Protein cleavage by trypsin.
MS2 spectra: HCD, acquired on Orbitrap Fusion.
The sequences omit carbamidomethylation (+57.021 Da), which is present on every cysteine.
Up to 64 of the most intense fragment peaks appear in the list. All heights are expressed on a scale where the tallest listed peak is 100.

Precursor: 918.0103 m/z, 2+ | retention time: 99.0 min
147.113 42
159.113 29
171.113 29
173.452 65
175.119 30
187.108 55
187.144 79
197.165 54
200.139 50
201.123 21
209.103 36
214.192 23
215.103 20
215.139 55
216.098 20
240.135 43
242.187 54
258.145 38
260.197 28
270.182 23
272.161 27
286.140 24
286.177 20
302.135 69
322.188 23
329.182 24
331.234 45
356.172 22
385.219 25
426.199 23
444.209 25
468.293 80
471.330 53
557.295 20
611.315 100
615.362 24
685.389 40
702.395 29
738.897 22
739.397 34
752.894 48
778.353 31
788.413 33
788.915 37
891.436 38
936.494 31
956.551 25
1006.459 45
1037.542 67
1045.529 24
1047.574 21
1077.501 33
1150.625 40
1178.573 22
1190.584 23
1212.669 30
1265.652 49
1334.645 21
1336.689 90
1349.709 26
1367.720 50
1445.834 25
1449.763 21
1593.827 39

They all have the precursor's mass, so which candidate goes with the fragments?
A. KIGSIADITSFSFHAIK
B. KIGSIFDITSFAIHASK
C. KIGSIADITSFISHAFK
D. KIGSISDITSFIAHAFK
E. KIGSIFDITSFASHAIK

A - KIGSIADITSFSFHAIK.

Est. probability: 99%
Ions assigned: 1336.689 -> y12, 468.293 -> y4, 1037.542 -> y9, 242.187 -> b2, 1367.720 -> b13, 1265.652 -> y11, 752.894 -> b14++, 331.234 -> y3, 240.135 -> internal IGS-H2O, 147.113 -> y1, 1150.625 -> y10, 685.389 -> b7, 1593.827 -> y15, 258.145 -> internal IGS, 788.915 -> b15++ 13C, 788.413 -> b15++, 936.494 -> y8, 702.395 -> y6, 260.197 -> y2, 272.161 -> internal SIA, 1349.709 -> b13-H2O, 615.362 -> y5, 329.182 -> internal GSIA, 322.188 -> internal HAI, 214.192 -> a2, 356.172 -> internal FHA, 1449.763 -> y13